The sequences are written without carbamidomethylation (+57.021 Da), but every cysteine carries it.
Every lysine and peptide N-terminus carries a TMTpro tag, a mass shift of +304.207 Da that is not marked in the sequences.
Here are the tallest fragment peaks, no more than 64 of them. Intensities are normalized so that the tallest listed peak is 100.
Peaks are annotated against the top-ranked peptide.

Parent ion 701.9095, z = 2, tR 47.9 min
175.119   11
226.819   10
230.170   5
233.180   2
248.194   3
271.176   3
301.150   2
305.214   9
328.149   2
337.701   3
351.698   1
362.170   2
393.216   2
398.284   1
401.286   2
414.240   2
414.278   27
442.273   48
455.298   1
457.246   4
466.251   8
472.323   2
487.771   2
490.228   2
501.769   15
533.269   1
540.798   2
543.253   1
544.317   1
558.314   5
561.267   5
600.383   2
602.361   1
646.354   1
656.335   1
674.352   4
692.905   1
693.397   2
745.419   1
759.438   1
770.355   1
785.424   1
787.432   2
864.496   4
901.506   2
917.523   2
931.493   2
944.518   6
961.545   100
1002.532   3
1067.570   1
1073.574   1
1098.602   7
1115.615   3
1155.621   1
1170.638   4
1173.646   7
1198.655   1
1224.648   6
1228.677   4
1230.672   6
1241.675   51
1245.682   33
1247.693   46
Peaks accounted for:
961.545 → y8
442.273 → b1
414.278 → a1
501.769 → b6(2+)
175.119 → y1
305.214 → whole tag
466.251 → b5(2+)
944.518 → y8-17
561.267 → int PYTQA
558.314 → b7(2+)
864.496 → y7
457.246 → b5-18(2+)
674.352 → int PYTQAL
1002.532 → b6
1115.615 → b7
271.176 → y2-17
393.216 → b4-18(2+)
490.228 → int PYTQ
362.170 → int PYT
693.397 → p-17(2+)
401.286 → y3
472.323 → y4
600.383 → y5
301.150 → int TQA
931.493 → b5
455.298 → y4-17
692.905 → p-18(2+)
785.424 → b4-18
Proposed sequence: HPYTQALLR
Estimated probability: 50%
Other candidates: HPYTQALIR [50%]
The I/L forms fit the peaks equally well.
Neutral mass: 1401.804 Da

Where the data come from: Cleavage enzyme: trypsin. Acquired on Orbitrap Fusion Lumos.